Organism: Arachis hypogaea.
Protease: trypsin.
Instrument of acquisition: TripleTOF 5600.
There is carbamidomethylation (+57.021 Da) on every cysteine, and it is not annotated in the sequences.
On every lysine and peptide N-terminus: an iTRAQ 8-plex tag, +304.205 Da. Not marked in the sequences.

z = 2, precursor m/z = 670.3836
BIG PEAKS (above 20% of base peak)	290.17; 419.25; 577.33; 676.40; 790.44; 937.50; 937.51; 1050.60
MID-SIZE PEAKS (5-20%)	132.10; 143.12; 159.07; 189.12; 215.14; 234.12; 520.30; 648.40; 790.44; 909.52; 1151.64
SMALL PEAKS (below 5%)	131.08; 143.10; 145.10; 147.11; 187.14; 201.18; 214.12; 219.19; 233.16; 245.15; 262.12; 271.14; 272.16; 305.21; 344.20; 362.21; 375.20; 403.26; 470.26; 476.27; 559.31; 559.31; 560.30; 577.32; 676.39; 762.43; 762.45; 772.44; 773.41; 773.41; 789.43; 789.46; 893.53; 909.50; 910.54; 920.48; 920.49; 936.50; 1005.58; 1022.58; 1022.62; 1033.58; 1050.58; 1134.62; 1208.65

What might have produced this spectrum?
NTGVNFITGL
Reliability: 0.99
Runners-up: none found

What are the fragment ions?
  132.10 y1
  189.12 y2
  271.14 internal GVN
  272.16 y3-H2O
  290.17 y3
  305.21 tag ion
  344.20 internal FIT-H2O
  362.21 internal FIT
  375.20 internal NFI
  403.26 y4
  419.25 b1
  520.30 b2
  559.31 b3-H2O
  560.30 b3-NH3
  577.33 b3
  648.40 a4
  676.39 b4
  772.44 b5-H2O
  773.41 b5-NH3
  790.44 b5
  909.50 a6
  920.48 b6-NH3
  937.50 b6
  1033.58 b7-NH3
  1050.58 b7
  1134.62 b8-NH3
  1151.64 b8
  1208.65 b9